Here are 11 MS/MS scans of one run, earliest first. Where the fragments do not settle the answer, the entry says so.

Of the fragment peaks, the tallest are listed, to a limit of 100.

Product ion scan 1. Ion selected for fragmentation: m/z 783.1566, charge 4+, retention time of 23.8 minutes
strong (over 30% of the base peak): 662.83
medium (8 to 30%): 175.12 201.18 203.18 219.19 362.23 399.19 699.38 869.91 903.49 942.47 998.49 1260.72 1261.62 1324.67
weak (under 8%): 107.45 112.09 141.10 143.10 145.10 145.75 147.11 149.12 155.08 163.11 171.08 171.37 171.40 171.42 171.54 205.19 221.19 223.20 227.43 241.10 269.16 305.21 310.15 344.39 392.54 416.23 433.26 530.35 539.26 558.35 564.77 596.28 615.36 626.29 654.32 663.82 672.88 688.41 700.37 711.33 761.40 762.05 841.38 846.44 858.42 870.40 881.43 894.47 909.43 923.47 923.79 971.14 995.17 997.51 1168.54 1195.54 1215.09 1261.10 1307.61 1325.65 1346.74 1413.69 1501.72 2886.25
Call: [iTRAQ8plex]-GPVGSSGP[Oxidation]K[iTRAQ8plex]GGQGDP[Oxidation]GRP[Oxidation]GEP[Oxidation]GLP[Oxidation]GAR
How sure: very low, 35%
Measured neutral mass: 3128.597 Da
Ion assignments: 662.83 (y13(2+)) | 699.38 (y7) | 362.23 (b1) | 998.49 (y10) | 869.91 (y18(2+)) | 903.49 (b14(2+)) | 175.12 (y1) | 1324.67 (y13) | 399.19 (y4-NH3) | 1307.61 (y13-NH3) | 558.35 (b3) | 416.23 (y4) | 530.35 (a3) | 841.38 (y17(2+)) | 112.09 (immonium R-NH3) | 171.08 (internal GP[Oxidation]) | 762.05 (y20(3+)) | 626.29 (internal P[Oxidation]GRP[Oxidation]GE) | 654.32 (y13-NH3(2+)) | 894.47 (b14-H2O(2+)) | 923.47 (y26(3+)) | 711.33 (y14-H2O(2+))

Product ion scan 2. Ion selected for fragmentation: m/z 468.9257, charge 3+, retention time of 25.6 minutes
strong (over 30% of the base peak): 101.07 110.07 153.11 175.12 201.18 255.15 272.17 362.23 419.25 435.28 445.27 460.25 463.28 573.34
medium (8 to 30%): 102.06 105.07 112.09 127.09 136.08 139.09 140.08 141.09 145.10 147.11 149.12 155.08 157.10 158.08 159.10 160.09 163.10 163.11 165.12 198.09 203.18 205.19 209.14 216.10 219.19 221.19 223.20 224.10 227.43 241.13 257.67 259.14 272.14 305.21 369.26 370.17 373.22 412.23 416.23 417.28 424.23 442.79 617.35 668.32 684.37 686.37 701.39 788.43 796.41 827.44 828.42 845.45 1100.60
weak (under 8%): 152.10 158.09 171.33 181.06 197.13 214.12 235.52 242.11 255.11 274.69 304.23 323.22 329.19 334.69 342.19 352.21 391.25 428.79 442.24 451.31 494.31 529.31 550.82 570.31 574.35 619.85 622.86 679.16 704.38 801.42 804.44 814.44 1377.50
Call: [iTRAQ8plex]-GTPGSQLSTPR
How sure: very high, 99%
Mods: an iTRAQ 8-plex tag on the N-terminus | Organism: Capra hircus | Measured neutral mass: 1403.755 Da
Ion assignments: 362.23 (b1) | 463.28 (b2) | 460.25 (y4) | 573.34 (y5) | 255.15 (y2-NH3) | 445.27 (b2-H2O) | 175.12 (y1) | 435.28 (a2) | 272.17 (y2) | 101.07 (immonium Q) | 684.37 (y6-NH3) | 155.08 (internal PG) | 617.35 (b4) | 845.45 (y8) | 305.21 (cleaved tag) | 112.09 (immonium R-NH3) | 701.39 (y6) | 127.09 (internal PG-CO) | 373.22 (y3) | 788.43 (y7) | 686.37 (b5-H2O) | 216.10 (internal SQ) | 828.42 (y8-NH3) | 827.44 (y8-H2O) | 224.10 (internal PGS-H2O) | 370.17 (internal PGSQ) | 198.09 (internal SQ-H2O) | 242.11 (internal PGS) | 158.09 (y1-NH3) | 814.44 (b6-H2O) | 442.24 (y4-H2O) | 704.38 (b5)

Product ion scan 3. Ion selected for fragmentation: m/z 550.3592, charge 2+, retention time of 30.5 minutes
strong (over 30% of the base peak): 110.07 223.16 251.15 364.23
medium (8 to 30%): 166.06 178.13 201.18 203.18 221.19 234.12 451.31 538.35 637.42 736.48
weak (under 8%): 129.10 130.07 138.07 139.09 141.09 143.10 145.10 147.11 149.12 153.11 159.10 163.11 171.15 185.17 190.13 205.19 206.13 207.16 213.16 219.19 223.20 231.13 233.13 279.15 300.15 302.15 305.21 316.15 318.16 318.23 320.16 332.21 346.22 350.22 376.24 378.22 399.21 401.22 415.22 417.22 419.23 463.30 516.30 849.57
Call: LHIVVSK[iTRAQ8plex]
How sure: high, 95%
Mods: an iTRAQ 8-plex tag on K7 | Measured neutral mass: 1098.704 Da
Ion assignments: 251.15 (b2) | 223.16 (a2) | 110.07 (immonium H) | 364.23 (b3) | 538.35 (y2) | 736.48 (y4) | 637.42 (y3) | 451.31 (y1) | 849.57 (y5) | 213.16 (internal IV) | 463.30 (b4) | 185.17 (internal IV-CO) | 346.22 (b3-H2O) | 233.13 (b2-H2O)

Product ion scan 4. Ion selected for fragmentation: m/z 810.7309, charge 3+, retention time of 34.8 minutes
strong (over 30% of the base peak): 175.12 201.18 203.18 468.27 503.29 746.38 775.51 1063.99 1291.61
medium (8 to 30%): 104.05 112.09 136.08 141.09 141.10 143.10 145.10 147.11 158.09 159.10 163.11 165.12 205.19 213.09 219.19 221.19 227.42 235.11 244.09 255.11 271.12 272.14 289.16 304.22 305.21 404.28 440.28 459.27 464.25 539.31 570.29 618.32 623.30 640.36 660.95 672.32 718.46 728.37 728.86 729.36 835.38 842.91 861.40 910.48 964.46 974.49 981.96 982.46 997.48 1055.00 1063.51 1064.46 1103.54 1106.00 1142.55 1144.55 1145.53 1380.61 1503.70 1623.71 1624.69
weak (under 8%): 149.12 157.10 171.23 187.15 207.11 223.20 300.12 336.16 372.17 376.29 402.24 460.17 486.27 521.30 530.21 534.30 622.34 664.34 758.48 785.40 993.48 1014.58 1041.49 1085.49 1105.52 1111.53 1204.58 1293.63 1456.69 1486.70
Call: [iTRAQ8plex]-YATMRPDSTEIDQDTINR
How sure: very high, 99%
Mods: an iTRAQ 8-plex tag on the N-terminus | Organism: Capra hircus | Measured neutral mass: 2429.171 Da
Ion assignments: 503.29 (y4) | 175.12 (y1) | 746.38 (y6) | 468.27 (b1) | 1291.61 (y11) | 729.36 (y6-NH3) | 272.14 (y2-NH3) | 570.29 (b7(2+)) | 728.86 (b10(2+)) | 861.40 (y7) | 1503.70 (y13) | 112.09 (immonium R-NH3) | 842.91 (b12(2+)) | 136.08 (immonium Y) | 982.46 (y17(2+) iso1) | 539.31 (b2) | 244.09 (internal DQ) | 289.16 (y2) | 974.49 (y8) | 104.05 (immonium M) | 640.36 (b3) | 440.28 (a1) | 158.09 (y1-NH3) | 213.09 (internal PD) | 981.96 (y17(2+)) | 964.46 (b14(2+)) | 910.48 (b5-NH3) | 618.32 (y5) | 464.25 (b5(2+)) | 728.37 (y6-H2O) | 1103.54 (y9) | 622.34 (b3-H2O) | 460.17 (internal DQDT) | 785.40 (b11(2+)) | 402.24 (y3) | 486.27 (y4-NH3) | 1204.58 (y10) | 530.21 (internal PDSTE) | 300.12 (internal PDS) | 664.34 (b9(2+)) | 1456.69 (b10) | 521.30 (b2-H2O)

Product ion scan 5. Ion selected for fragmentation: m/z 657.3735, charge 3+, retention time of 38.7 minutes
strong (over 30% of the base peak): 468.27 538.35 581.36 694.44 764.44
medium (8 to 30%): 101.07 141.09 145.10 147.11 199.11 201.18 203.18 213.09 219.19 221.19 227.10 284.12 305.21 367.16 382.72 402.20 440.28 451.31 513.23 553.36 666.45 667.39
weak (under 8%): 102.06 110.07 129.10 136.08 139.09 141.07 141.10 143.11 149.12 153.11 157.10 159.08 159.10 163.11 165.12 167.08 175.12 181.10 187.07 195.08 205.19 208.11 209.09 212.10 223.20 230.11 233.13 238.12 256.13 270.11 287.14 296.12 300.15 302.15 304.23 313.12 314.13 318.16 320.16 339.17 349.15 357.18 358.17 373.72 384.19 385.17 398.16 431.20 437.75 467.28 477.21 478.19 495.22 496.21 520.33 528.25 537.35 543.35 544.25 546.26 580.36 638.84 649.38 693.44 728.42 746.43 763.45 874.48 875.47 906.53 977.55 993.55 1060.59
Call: [iTRAQ8plex]-YLIPN[Deamidated]ATQPESK[iTRAQ8plex]
How sure: high, 95%
Mods: an iTRAQ 8-plex tag on the N-terminus, deamidation on N5 and an iTRAQ 8-plex tag on K12 | Measured neutral mass: 1969.099 Da
Ion assignments: 581.36 (b2) | 468.27 (b1) | 694.44 (b3) | 764.44 (y4) | 538.35 (y2) | 213.09 (internal PN[Deamidated]) | 284.12 (internal PN[Deamidated]A) | 101.07 (immonium Q) | 553.36 (a2) | 199.11 (internal PE-CO) | 451.31 (y1) | 667.39 (y3) | 666.45 (a3) | 382.72 (y4(2+)) | 227.10 (internal PE) | 305.21 (cleaved tag) | 440.28 (a1) | 513.23 (internal PN[Deamidated]ATQ) | 437.75 (y5-H2O(2+)) | 230.11 (internal TQ) | 649.38 (y3-H2O) | 159.08 (internal N[Deamidated]A-CO) | 875.47 (y5-NH3) | 102.06 (immonium E) | 385.17 (internal PN[Deamidated]AT) | 906.53 (b5) | 209.09 (internal PE-H2O) | 314.13 (internal PES) | 373.72 (y4-H2O(2+)) | 136.08 (immonium Y) | 212.10 (internal TQ-H2O) | 977.55 (b6) | 746.43 (y4-H2O) | 187.07 (internal N[Deamidated]A) | 1060.59 (b7-H2O) | 520.33 (y2-H2O) | 638.84 (y9(2+)) | 993.55 (y6) | 296.12 (internal PES-H2O) | 874.48 (y5-H2O)

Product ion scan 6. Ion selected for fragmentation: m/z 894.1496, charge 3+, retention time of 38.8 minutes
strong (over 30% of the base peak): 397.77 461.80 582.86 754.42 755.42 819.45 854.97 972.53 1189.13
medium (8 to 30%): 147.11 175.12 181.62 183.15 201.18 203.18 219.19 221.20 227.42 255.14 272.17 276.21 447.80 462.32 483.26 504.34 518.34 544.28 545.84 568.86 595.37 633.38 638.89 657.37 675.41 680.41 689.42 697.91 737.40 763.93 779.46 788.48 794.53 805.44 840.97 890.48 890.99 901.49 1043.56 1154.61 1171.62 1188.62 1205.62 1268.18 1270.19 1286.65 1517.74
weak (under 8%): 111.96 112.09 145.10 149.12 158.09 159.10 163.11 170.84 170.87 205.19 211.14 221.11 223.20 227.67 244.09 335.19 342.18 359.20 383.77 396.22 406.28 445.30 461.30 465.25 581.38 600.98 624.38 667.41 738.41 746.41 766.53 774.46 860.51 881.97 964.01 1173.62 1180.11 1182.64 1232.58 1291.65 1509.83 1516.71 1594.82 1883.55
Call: no confident match
Measured neutral mass: 2679.427 Da

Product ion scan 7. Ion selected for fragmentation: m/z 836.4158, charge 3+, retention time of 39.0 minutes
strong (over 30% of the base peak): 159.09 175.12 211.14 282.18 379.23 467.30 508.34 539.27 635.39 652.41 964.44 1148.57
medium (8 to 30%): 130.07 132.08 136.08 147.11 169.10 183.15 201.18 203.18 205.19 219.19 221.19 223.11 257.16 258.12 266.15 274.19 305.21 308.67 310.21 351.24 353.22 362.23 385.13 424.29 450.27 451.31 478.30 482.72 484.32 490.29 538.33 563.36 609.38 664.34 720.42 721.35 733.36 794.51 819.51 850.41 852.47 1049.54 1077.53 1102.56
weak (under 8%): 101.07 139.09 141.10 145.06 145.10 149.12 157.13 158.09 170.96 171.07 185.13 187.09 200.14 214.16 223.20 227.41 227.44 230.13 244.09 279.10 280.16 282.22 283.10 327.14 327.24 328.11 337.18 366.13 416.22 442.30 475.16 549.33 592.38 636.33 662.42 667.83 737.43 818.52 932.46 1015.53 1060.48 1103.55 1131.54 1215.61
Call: [iTRAQ8plex]-GQC[Propionamide]GENLAWASYDQTGK[iTRAQ8plex]
How sure: high, 90%
Mods: an iTRAQ 8-plex tag on the N-terminus, propionamide on C3 and an iTRAQ 8-plex tag on K17 | Measured neutral mass: 2506.226 Da
Ion assignments: 159.09 (immonium W) | 964.44 (b6) | 1148.57 (b8) | 508.34 (y2) | 1077.53 (b7) | 850.41 (b5) | 609.38 (y3) | 136.08 (immonium Y) | 490.29 (b2) | 664.34 (b3) | 451.31 (y1) | 305.21 (cleaved tag) | 362.23 (b1) | 1102.56 (y7) | 720.42 (y4-NH3) | 852.47 (y5) | 721.35 (b4) | 636.33 (a3) | 737.43 (y4) | 475.16 (internal C[Propionamide]GEN) | 1015.53 (y6) | 1060.48 (b7-NH3) | 1131.54 (b8-NH3) | 101.07 (immonium Q) | 366.13 (internal SYD)

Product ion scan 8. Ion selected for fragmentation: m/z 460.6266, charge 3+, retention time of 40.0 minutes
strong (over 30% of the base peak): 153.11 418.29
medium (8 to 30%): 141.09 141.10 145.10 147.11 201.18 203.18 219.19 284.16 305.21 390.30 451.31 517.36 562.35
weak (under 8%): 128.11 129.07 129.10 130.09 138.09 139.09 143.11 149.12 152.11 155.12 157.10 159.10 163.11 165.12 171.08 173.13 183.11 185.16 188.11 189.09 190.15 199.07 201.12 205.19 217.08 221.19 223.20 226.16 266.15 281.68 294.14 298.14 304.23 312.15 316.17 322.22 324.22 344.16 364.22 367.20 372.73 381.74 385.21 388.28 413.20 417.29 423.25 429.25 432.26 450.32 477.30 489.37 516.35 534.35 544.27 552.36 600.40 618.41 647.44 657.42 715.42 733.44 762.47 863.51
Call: [iTRAQ8plex]-LVTDLT[Dehydrated]K[iTRAQ8plex]
How sure: low, 40%
Lower-ranked matches: [iTRAQ8plex]-IVTDLT[Dehydrated]K[iTRAQ8plex] (low, 40%)
These differ only by I and L, which have the same mass.
Measured neutral mass: 1378.858 Da
Ion assignments (first sequence): 418.29 (b1) | 305.21 (cleaved tag) | 451.31 (y1) | 517.36 (b2) | 390.30 (a1) | 647.44 (y3) | 489.37 (a2) | 733.44 (b4) | 762.47 (y4) | 534.35 (y2) | 381.74 (y4(2+)) | 312.15 (internal DLT[Dehydrated]) | 863.51 (y5) | 423.25 (y5-H2O(2+)) | 324.22 (y3(2+)) | 600.40 (b3-H2O) | 413.20 (internal TDLT[Dehydrated]) | 372.73 (y4-H2O(2+)) | 715.42 (b4-H2O) | 294.14 (internal DLT[Dehydrated]-H2O) | 618.41 (b3) | 432.26 (y5(2+))

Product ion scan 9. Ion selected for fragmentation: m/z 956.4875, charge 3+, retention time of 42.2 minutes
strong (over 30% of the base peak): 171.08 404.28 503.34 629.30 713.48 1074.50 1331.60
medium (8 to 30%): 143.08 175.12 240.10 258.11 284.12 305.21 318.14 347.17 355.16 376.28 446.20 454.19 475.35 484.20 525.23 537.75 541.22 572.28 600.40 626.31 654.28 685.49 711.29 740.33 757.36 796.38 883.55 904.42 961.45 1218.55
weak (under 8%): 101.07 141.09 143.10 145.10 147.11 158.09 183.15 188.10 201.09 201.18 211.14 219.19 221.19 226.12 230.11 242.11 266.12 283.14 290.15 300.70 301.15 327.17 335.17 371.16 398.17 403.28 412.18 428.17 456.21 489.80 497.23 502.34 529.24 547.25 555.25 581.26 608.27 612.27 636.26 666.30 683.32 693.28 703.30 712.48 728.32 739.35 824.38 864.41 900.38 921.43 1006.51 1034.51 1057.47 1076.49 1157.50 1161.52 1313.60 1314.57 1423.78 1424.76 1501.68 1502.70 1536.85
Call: [iTRAQ8plex]-VVPLP[Oxidation]GP[Oxidation]P[Oxidation]GAEGLP[Oxidation]GSP[Oxidation]GFQGPQGDR
How sure: moderate, 75%
Measured neutral mass: 2866.441 Da
Ion assignments: 503.34 (b2) | 404.28 (b1) | 1331.60 (y13) | 713.48 (b4) | 171.08 (internal P[Oxidation]G) | 1074.50 (y10) | 629.30 (y6) | 883.55 (b6) | 258.11 (internal GAE) | 175.12 (y1) | 541.22 (internal P[Oxidation]P[Oxidation]GAEG) | 537.75 (y10(2+)) | 685.49 (a4) | 757.36 (y7) | 143.08 (internal P[Oxidation]G-CO) | 572.28 (y5) | 355.16 (internal P[Oxidation]P[Oxidation]GA) | 484.20 (internal P[Oxidation]P[Oxidation]GAE) | 525.23 (internal P[Oxidation]GP[Oxidation]P[Oxidation]GA) | 454.19 (internal P[Oxidation]GP[Oxidation]P[Oxidation]G) | 961.45 (y9) | 376.28 (a1) | 284.12 (internal P[Oxidation]GP[Oxidation]) | 1218.55 (y12) | 475.35 (a2) | 600.40 (b3) | 347.17 (y3) | 240.10 (internal GAE-H2O) | 904.42 (y8) | 446.20 (internal P[Oxidation]GFQ) | 740.33 (y7-NH3) | 318.14 (internal P[Oxidation]GF) | 1423.78 (b12) | 612.27 (y6-NH3) | 1314.57 (y13-NH3) | 428.17 (internal P[Oxidation]GAEG) | 290.15 (y2) | 1161.52 (y11) | 1057.47 (y10-NH3) | 101.07 (immonium Q) | 1313.60 (y13-H2O) | 666.30 (y13(2+)) | 371.16 (internal P[Oxidation]GAE) | 1501.68 (y15) | 283.14 (internal QGP) | 555.25 (y5-NH3) | 398.17 (internal PQGD) | 242.11 (internal P[Oxidation]GA) | 226.12 (internal PQ) | 529.24 (y10-NH3(2+)) | 201.09 (internal AE) | 211.14 (internal PL) | 581.26 (y11(2+)) | 183.15 (internal PL-CO) | 1536.85 (b13) | 739.35 (y7-H2O) | 158.09 (y1-NH3)

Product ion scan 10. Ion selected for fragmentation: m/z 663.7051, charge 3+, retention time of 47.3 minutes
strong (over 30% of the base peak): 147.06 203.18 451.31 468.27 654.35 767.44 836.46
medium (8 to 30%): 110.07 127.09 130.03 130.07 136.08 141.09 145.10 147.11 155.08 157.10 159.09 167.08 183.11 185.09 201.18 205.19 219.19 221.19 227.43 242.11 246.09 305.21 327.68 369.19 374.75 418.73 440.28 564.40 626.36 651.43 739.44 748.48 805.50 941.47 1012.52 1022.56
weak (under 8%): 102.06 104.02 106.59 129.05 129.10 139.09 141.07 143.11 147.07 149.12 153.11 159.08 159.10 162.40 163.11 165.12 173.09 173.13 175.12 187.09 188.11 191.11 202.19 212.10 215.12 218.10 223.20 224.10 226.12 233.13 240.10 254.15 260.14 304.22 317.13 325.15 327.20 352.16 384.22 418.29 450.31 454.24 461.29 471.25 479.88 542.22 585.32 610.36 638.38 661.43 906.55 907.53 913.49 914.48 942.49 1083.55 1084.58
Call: [iTRAQ8plex]-YWLC[Propionamide]AATGPSIK[iTRAQ8plex]
How sure: high, 90%
Mods: an iTRAQ 8-plex tag on the N-terminus, propionamide on C4 and an iTRAQ 8-plex tag on K12 | Measured neutral mass: 1988.093 Da
Ion assignments: 468.27 (b1) | 451.31 (y1) | 654.35 (b2) | 767.44 (b3) | 748.48 (y4) | 159.09 (immonium W) | 564.40 (y2) | 651.43 (y3) | 626.36 (a2) | 305.21 (cleaved tag) | 155.08 (internal GP) | 127.09 (internal GP-CO) | 440.28 (a1) | 941.47 (b4) | 805.50 (y5) | 1012.52 (b5) | 374.75 (y4(2+)) | 246.09 (internal C[Propionamide]A) | 136.08 (immonium Y) | 739.44 (a3) | 218.10 (internal C[Propionamide]A-CO) | 1083.55 (b6) | 906.55 (y6) | 141.07 (internal TG-H2O) | 159.08 (internal TG) | 173.09 (internal AT)

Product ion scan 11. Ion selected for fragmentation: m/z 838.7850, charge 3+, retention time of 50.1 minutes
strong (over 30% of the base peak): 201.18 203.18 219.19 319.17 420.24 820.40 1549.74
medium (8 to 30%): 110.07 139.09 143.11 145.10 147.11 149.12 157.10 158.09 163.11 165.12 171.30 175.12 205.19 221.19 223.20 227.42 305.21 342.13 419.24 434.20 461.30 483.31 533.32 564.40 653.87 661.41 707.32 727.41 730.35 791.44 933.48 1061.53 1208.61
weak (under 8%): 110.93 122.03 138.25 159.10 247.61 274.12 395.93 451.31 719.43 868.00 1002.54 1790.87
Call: [iTRAQ8plex]-N[Deamidated]LK[iTRAQ8plex]PEDFQLLC[Carbamidomethyl]LDGSR
How sure: very high, 99%
Mods: an iTRAQ 8-plex tag on the N-terminus, deamidation on N1, an iTRAQ 8-plex tag on K3 and carbamidomethylation on C11 | Measured neutral mass: 2513.333 Da
Ion assignments: 319.17 (y3) | 420.24 (b1) | 1549.74 (y13) | 820.40 (y7) | 175.12 (y1) | 707.32 (y6) | 1208.61 (y10) | 533.32 (b2) | 791.44 (b8(2+)) | 653.87 (b6(2+)) | 483.31 (b3(2+)) | 933.48 (y8) | 342.13 (internal PED) | 727.41 (b7(2+)) | 158.09 (y1-NH3) | 434.20 (y4) | 1061.53 (y9) | 274.12 (internal LC[Carbamidomethyl])

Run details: organism=Capra hircus. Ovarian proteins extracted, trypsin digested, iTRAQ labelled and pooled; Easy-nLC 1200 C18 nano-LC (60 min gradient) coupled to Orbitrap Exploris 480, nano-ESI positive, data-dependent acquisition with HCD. Sample details: strain: Anhui white goat; material: ovary; itraq mix: prepubertal and pubertal ovaries. The proteins were cleaved with trypsin.